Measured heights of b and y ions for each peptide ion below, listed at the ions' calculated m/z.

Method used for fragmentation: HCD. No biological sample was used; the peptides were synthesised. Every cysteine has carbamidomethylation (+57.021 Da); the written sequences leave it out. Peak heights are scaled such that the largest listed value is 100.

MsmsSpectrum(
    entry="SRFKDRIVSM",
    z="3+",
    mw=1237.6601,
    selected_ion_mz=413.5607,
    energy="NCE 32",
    peakList=[(150.058,93,"y1"),(237.090,37,"y2"),(244.140,11,"b2"),(391.209,4,"b3"),(395.720,100,"b6 2+"),(452.262,45,"b7 2+"),(501.796,60,"b8 2+"),(545.312,55,"b9 2+"),(605.344,3,"y5"),(634.331,19,"b5"),(720.371,6,"y6")]
)

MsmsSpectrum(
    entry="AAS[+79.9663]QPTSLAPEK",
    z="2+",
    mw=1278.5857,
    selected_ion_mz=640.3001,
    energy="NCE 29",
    peakList=[(143.081,11,"b2"),(147.113,5,"y1"),(276.155,2,"y2"),(310.080,4,"b3"),(373.208,37,"y3"),(421.735,23,"y8 2+"),(438.138,1,"b4"),(444.245,13,"y4"),(557.329,4,"y5"),(644.361,7,"y6"),(745.409,8,"y7"),(842.462,100,"y8"),(970.520,3,"y9"),(1137.519,2,"y10")]
)

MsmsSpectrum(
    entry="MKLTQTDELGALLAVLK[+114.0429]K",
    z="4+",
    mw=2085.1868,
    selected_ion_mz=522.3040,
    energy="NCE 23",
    peakList=[(147.113,7,"y1"),(251.671,5,"y3 2+"),(260.143,9,"b2"),(301.205,15,"y4 2+"),(301.670,7,"b5 2+"),(336.724,16,"y5 2+"),(352.194,5,"b6 2+"),(380.589,6,"y10 3+"),(389.251,28,"y2"),(393.266,18,"y6 2+"),(409.707,24,"b7 2+"),(449.808,10,"y7 2+"),(474.229,20,"b8 2+"),(485.326,4,"y8 2+"),(495.628,8,"y13 3+"),(502.335,76,"y3"),(513.837,64,"y9 2+"),(530.771,12,"b9 2+"),(559.282,11,"b10 2+"),(570.379,30,"y10 2+"),(594.800,41,"b11 2+"),(601.403,71,"y4"),(609.691,4,"y16 3+"),(634.900,24,"y11 2+"),(651.342,45,"b12 2+"),(652.389,13,"y17 3+"),(672.440,100,"y5"),(692.414,21,"y12 2+"),(707.884,25,"b13 2+"),(742.938,19,"y13 2+"),(743.403,29,"b14 2+"),(785.524,27,"y6"),(792.937,7,"b15 2+"),(898.608,4,"y7"),(947.450,25,"b8"),(1188.593,7,"b11"),(1301.677,4,"b12")]
)

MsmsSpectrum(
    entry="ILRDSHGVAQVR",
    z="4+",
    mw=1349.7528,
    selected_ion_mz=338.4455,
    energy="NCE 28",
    peakList=[(175.119,32,"y1"),(241.470,4,"b6 3+"),(260.477,2,"b7 3+"),(274.187,47,"y2"),(361.701,26,"b6 2+"),(375.535,3,"y10 3+"),(390.212,100,"b7 2+"),(402.246,14,"y3"),(413.230,29,"y11 3+"),(427.236,3,"y8 2+"),(439.746,27,"b8 2+"),(473.283,18,"y4"),(475.264,11,"b9 2+"),(498.303,3,"b4"),(572.352,3,"y5"),(585.336,2,"b5"),(629.373,9,"y6"),(722.394,1,"b6"),(779.416,4,"b7")]
)

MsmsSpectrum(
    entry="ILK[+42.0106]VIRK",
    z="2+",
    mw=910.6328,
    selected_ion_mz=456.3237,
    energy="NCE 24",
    peakList=[(147.113,19,"y1"),(227.175,29,"b2"),(303.214,11,"y2"),(343.240,47,"y5 2+"),(383.271,13,"b6 2+"),(397.281,30,"b3"),(399.782,73,"y6 2+"),(416.298,17,"y3"),(496.349,6,"b4"),(515.366,41,"y4"),(685.472,100,"y5"),(765.535,8,"b6"),(798.556,22,"y6")]
)

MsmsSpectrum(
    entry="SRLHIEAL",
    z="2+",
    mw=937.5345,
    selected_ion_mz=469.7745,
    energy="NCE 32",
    peakList=[(132.102,19,"y1"),(203.139,14,"y2"),(244.140,3,"b2"),(247.645,17,"b4 2+"),(304.187,19,"b5 2+"),(332.182,1,"y3"),(357.224,3,"b3"),(368.709,57,"b6 2+"),(404.227,22,"b7 2+"),(494.283,100,"b4"),(607.367,16,"b5"),(736.410,20,"b6"),(807.447,6,"b7")]
)

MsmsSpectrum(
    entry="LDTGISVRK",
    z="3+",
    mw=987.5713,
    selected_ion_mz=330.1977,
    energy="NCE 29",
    peakList=[(147.113,4,"y1"),(229.118,7,"b2"),(245.161,6,"y4 2+"),(301.703,6,"y5 2+"),(303.214,4,"y2"),(330.166,1,"b3"),(330.214,16,"y6 2+"),(380.737,19,"y7 2+"),(387.187,2,"b4"),(402.282,11,"y3"),(438.251,14,"y8 2+"),(489.314,100,"y4"),(602.398,21,"y5"),(659.420,64,"y6")]
)

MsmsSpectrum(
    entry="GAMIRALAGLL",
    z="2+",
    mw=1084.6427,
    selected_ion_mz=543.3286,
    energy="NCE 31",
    peakList=[(129.066,2,"b2"),(132.102,34,"y1"),(245.186,13,"y2"),(260.106,4,"b3"),(302.207,3,"y3"),(373.245,2,"y4"),(421.239,6,"b9 2+"),(477.781,2,"b10 2+"),(529.292,5,"b5"),(600.329,4,"b6"),(713.413,23,"b7"),(784.450,29,"b8"),(826.551,8,"y8"),(841.471,100,"b9"),(954.555,54,"b10"),(957.591,4,"y9")]
)

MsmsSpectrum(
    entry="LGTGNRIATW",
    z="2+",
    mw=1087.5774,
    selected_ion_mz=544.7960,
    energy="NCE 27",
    peakList=[(171.113,15,"b2"),(205.097,100,"y1"),(272.160,6,"b3"),(306.145,74,"y2"),(377.182,8,"y3"),(392.227,3,"b8 2+"),(442.751,10,"b9 2+"),(459.743,13,"y8 2+"),(488.254,4,"y9 2+"),(490.266,5,"y4"),(599.326,9,"b6"),(646.367,4,"y5"),(712.410,20,"b7"),(760.410,10,"y6"),(783.447,66,"b8"),(817.432,28,"y7"),(884.495,69,"b9"),(918.479,28,"y8"),(975.501,49,"y9")]
)